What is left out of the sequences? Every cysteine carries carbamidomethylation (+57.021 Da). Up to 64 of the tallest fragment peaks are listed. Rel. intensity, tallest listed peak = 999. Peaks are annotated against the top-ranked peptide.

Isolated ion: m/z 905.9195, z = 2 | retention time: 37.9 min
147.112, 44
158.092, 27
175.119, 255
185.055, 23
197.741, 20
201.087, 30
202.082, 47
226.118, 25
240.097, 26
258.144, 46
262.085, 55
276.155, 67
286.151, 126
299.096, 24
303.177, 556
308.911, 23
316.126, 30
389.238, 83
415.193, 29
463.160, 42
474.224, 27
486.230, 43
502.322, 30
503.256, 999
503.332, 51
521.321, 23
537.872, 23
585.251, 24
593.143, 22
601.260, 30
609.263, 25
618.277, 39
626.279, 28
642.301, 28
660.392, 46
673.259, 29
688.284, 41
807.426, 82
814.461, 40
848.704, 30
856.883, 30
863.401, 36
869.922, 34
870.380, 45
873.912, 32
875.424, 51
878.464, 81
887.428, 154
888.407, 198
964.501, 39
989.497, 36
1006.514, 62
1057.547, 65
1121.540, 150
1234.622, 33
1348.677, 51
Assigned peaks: {"147.112": "y1", "185.055": "b2-NH3", "202.082": "b2", "258.144": "y2-H2O", "276.155": "y2", "299.096": "b3-NH3", "316.126": "b3", "389.238": "y3", "463.160": "b4", "502.322": "y4", "660.392": "y6", "673.259": "b6-NH3", "807.426": "y7", "814.461": "y8-CH4SO", "878.464": "y8", "989.497": "y9-NH3", "1006.514": "y9", "1057.547": "y10-CH4SO", "1121.540": "y10", "1234.622": "y11", "1348.677": "y12"}
Sequence: SNNM[+15.9949]NLDQAM[+15.9949]SALLEK
Assignment confidence: 0.99
Chemical formula: C72H123N21O29S2
Monoisotopic mass: 1809.8237 Da
Mass error: +0.4 ppm
Matched intensity: 26%
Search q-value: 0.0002
Protein match: Trinucleotide repeat-containing gene 6C protein (TNRC6C, Q9HCJ0)
Residues: 1170-1185
Precursor neutral mass: 1809.824 Da
Order not fixed by the main ion series: S1-N2, S11-A12

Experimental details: organism=Homo sapiens. Recorded for this sample: material: primary CD4 T cells; extract: anti-PKCθ immunoprecipitation. The proteins underwent trypsin digestion.